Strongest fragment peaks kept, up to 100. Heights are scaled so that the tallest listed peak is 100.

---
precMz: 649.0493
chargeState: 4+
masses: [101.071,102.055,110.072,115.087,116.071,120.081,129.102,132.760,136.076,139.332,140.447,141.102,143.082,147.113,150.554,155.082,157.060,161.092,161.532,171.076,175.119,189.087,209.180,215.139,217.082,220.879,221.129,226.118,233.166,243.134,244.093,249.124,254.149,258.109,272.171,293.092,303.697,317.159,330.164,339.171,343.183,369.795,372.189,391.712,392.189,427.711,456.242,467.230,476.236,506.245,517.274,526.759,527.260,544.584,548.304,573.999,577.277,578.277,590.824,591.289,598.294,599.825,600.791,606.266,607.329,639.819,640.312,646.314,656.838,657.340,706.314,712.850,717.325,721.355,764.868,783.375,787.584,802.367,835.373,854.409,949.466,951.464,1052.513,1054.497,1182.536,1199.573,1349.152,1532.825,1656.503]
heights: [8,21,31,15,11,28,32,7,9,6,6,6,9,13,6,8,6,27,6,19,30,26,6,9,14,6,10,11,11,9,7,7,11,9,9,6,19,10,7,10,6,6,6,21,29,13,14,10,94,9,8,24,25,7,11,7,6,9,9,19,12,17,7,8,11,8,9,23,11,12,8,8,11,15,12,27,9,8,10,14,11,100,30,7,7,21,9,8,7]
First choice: unassigned
Neutral mass: 2592.168 Da

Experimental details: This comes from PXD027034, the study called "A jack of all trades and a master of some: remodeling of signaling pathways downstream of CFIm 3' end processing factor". Species: Homo sapiens. Sample details: material: cultured cells (cell line). Note that the instrument was Q Exactive HF.